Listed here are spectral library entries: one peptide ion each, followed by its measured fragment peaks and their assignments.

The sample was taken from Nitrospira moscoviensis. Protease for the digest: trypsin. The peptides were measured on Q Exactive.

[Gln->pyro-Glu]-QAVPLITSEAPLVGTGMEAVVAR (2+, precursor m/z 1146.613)
ion 159.09: 60
ion 175.12: 163 y1
ion 183.15: 476 internal PL-CO
ion 211.14: 443 internal PL
ion 212.10: 52
ion 215.14: 47 internal IT
ion 226.12: 53
ion 230.11: 70
ion 244.09: 29
ion 246.16: 98 y2
ion 258.09: 50
ion 282.21: 25
ion 296.23: 126
ion 310.21: 34 internal VPL
ion 324.23: 265 internal PLI
ion 345.22: 189 y3
ion 351.20: 92 a4
ion 362.17: 27 b4-NH3
ion 379.20: 528 b4
ion 381.25: 29 internal AVPL
ion 389.17: 35 internal TSEA
ion 397.21: 44
ion 407.26: 133
ion 425.27: 229 internal PLIT
ion 444.30: 28
ion 464.29: 319 a5
ion 492.21: 36
ion 492.28: 651 b5
ion 502.25: 26
ion 515.33: 116 y5
ion 577.37: 58 a6
ion 595.34: 25
ion 599.30: 32
ion 605.36: 228 b6
ion 623.34: 97
ion 641.35: 65 y13-H2O++
ion 644.37: 43 y6
ion 689.29: 31
ion 694.38: 38
ion 706.41: 105 b7
ion 712.39: 95
ion 773.37: 25
ion 775.43: 32 b8-H2O
ion 832.43: 83 y8
ion 847.27: 25
ion 856.41: 36
ion 933.48: 72 y9
ion 972.49: 34 y10-H2O
ion 990.50: 562 y10
ion 1050.46: 68
ion 1089.56: 108 y11
ion 1202.64: 30 y12
ion 1281.68: 25 y13-H2O
ion 1282.70: 31
ion 1299.70: 1000 y13
ion 1370.74: 344 y14
ion 1499.77: 92 y15
ion 1501.76: 42
ion 1586.82: 196 y16
ion 1643.83: 26
ion 1669.84: 33 y17-H2O
ion 1670.88: 25
ion 1687.86: 412 y17
ion 1800.94: 77 y18
How sure: firm, 98%

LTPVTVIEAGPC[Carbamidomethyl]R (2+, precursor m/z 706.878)
ion 112.09: 16 immonium R-NH3
ion 125.11: 32
ion 129.10: 15
ion 142.12: 112
ion 152.11: 44
ion 169.13: 1000
ion 173.13: 71 internal VT-CO
ion 175.12: 83 y1
ion 181.10: 18 internal TP-H2O
ion 183.11: 17 internal VT-H2O
ion 187.14: 216 a2
ion 197.13: 559 b2-H2O
ion 199.11: 23 internal TP
ion 201.12: 103 internal VT
ion 209.09: 36
ion 215.14: 145 b2
ion 243.13: 21 internal IE
ion 254.15: 40
ion 258.09: 15 internal PC[Carbamidomethyl]
ion 269.18: 18
ion 280.16: 291 internal TPV-H2O
ion 282.18: 20
ion 294.18: 59 b3-H2O
ion 296.20: 20 internal TVI-H2O
ion 298.17: 435 internal TPV
ion 314.21: 25 internal TVI
ion 325.22: 17
ion 351.24: 56
ion 353.21: 28
ion 369.25: 85
ion 379.23: 182
ion 381.21: 31
ion 383.26: 25 a4
ion 393.25: 15 b4-H2O
ion 397.24: 206 internal PVTV
ion 411.26: 23 b4
ion 415.17: 61 y3-NH3
ion 432.20: 105 y3
ion 472.20: 65 y4-NH3
ion 480.28: 21
ion 482.33: 30
ion 489.22: 338 y4
ion 490.22: 48
ion 492.32: 22
ion 494.29: 18 b5-H2O
ion 510.33: 55 internal PVTVI
ion 543.23: 42 y5-NH3
ion 560.26: 407 y5
ion 590.81: 78 y11-H2O++
ion 593.36: 30 b6-H2O
ion 599.81: 30 y11++
ion 611.37: 20 b6
ion 639.36: 26
ion 671.29: 35 y6-H2O
ion 672.28: 23 y6-NH3
ion 689.30: 479 y6
ion 785.36: 20 y7-NH3
ion 802.38: 736 y7
ion 901.45: 338 y8
ion 958.47: 22
ion 984.48: 19 y9-H2O
ion 1002.50: 911 y9
ion 1101.57: 130 y10
ion 1198.62: 291 y11
How sure: firm, 99%

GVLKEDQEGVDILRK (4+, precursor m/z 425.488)
ion 117.60: 61
ion 117.66: 59
ion 120.08: 331
ion 123.65: 47
ion 129.09: 72
ion 129.10: 1000 a2
ion 130.06: 399
ion 130.09: 97 y1-NH3
ion 132.08: 67
ion 133.27: 53
ion 136.07: 172
ion 147.11: 153 y1
ion 153.59: 53
ion 157.09: 67 b2
ion 157.13: 160
ion 158.06: 99
ion 158.09: 67
ion 159.09: 153
ion 170.06: 61
ion 171.11: 63
ion 173.13: 56
ion 175.12: 463
ion 186.09: 48
ion 192.42: 50
ion 200.14: 55 y3-NH3++
ion 201.12: 75
ion 209.06: 65
ion 221.13: 250
ion 221.55: 92
ion 265.19: 66 y4++
ion 284.10: 144
ion 290.14: 86
ion 301.04: 73
ion 303.21: 115 y2
ion 322.18: 67
ion 325.81: 111
ion 334.84: 64
ion 335.80: 106
ion 343.82: 67
ion 410.98: 55
ion 416.21: 77
ion 416.30: 132 y3
ion 421.18: 75
ion 431.67: 249
ion 433.16: 90
ion 450.28: 66
ion 482.19: 86
ion 531.94: 54
ion 537.74: 62
ion 546.25: 146
ion 599.28: 58
ion 644.40: 110 y5
ion 800.50: 77 y7
ion 1126.56: 62
How sure: firm, 99%

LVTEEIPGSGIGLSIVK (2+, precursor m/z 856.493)
ion 120.08: 125
ion 129.10: 131 y1-H2O
ion 130.09: 89 y1-NH3
ion 136.08: 79
ion 147.11: 88 y1
ion 175.12: 70
ion 183.15: 47
ion 185.13: 48
ion 185.16: 237 a2
ion 201.12: 62
ion 203.10: 82
ion 213.09: 45
ion 213.16: 192 b2
ion 215.14: 83
ion 227.17: 49
ion 230.08: 50
ion 231.10: 322
ion 243.13: 85
ion 246.18: 61 y2
ion 259.09: 102
ion 296.20: 65 b3-H2O
ion 314.21: 62 b3
ion 342.13: 62 internal TEE-H2O
ion 360.14: 537 internal TEE
ion 360.22: 62
ion 372.18: 92 internal EEI
ion 384.17: 171
ion 384.22: 75
ion 412.16: 606
ion 412.22: 101 internal PGSGI
ion 425.24: 66 b4-H2O
ion 443.25: 59 b4
ion 446.29: 99 y4
ion 457.20: 57
ion 459.21: 98 internal VTEE
ion 473.22: 191 internal TEEI
ion 483.23: 78
ion 511.23: 101
ion 544.30: 55 a5
ion 554.28: 70 b5-H2O
ion 572.29: 152 b5
ion 582.32: 84
ion 586.30: 48
ion 603.31: 126
ion 616.40: 108 y6
ion 651.35: 76
ion 669.37: 71
ion 702.38: 56
ion 764.43: 119
ion 782.42: 56 b7
ion 786.51: 51 y8
ion 815.46: 46
ion 881.51: 104
ion 895.45: 72
ion 896.47: 57
ion 928.54: 48
ion 930.56: 68 y10
ion 1008.55: 64
ion 1009.58: 80
ion 1027.61: 1000 y11
ion 1088.48: 48
ion 1140.69: 61 y12
ion 1199.69: 80
ion 1499.81: 50 y15
How sure: firm, 99%